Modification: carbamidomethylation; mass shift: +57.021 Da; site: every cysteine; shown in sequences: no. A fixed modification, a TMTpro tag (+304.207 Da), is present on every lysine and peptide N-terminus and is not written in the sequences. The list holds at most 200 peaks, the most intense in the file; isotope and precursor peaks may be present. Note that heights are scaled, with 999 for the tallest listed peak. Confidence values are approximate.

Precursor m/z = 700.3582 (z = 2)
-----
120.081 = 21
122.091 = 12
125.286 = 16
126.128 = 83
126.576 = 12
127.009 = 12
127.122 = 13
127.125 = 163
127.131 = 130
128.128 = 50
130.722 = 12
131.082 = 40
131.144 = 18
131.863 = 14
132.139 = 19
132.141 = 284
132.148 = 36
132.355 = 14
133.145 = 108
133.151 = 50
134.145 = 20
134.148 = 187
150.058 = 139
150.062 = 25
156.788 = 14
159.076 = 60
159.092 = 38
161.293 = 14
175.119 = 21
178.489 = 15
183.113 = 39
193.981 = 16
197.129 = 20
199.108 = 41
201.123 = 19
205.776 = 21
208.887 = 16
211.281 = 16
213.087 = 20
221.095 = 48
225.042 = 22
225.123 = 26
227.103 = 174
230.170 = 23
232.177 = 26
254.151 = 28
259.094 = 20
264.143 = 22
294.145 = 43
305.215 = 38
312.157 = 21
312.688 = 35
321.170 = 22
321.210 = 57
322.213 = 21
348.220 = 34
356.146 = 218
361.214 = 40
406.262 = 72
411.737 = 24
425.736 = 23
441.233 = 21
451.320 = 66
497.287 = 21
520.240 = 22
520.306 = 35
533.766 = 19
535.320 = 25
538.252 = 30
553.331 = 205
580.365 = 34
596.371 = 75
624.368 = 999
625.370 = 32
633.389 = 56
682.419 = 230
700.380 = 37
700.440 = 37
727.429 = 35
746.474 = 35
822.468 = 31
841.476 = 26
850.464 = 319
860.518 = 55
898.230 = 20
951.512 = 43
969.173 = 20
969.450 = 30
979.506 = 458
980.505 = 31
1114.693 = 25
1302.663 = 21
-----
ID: TFAPEEISAM (0.99)
Modified residues: only the fixed ones; Monoisotopic mass: 1398.7026 Da; Backbone bonds with an ion: 7 of 9; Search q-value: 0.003; Protein: Endoplasmic reticulum chaperone BiP (Hspa5, P20029); Location: 140-149; Protein's organism: Mus musculus; Order taken from the database: P4-E5, I7-S8
Fragment annotation: {"150.058": "y1+", "221.095": "y2+", "406.262": "b1+", "553.331": "b2+", "624.368": "b3+", "850.464": "b5+", "979.506": "b6+", "535.320": "b2-H2O+", "596.371": "a3+", "822.468": "a5+", "951.512": "a6+", "131.082": "SA-CO internal", "159.076": "SA internal", "183.113": "IS-H2O internal", "199.108": "PE-CO internal", "201.123": "IS internal", "227.103": "PE internal", "259.094": "EE internal", "356.146": "PEE internal", "120.081": "imm. F", "305.215": "whole tag", "126.128": "tag reporter", "127.122": "tag reporter", "127.125": "tag reporter", "127.131": "tag reporter", "128.128": "tag reporter", "131.144": "tag reporter", "132.139": "tag reporter", "132.141": "tag reporter", "132.148": "tag reporter", "133.145": "tag reporter", "133.151": "tag reporter", "134.145": "tag reporter", "134.148": "tag reporter", "625.370": "b3+ isotope", "980.505": "b6+ isotope"}

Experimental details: The sample comes from Mus musculus. The sample: strain: 3T3-L1; material: preadipocytes; method: TMTpro labelling, no fractionation. The digesting enzyme was trypsin. Precursor fragmentation: HCD.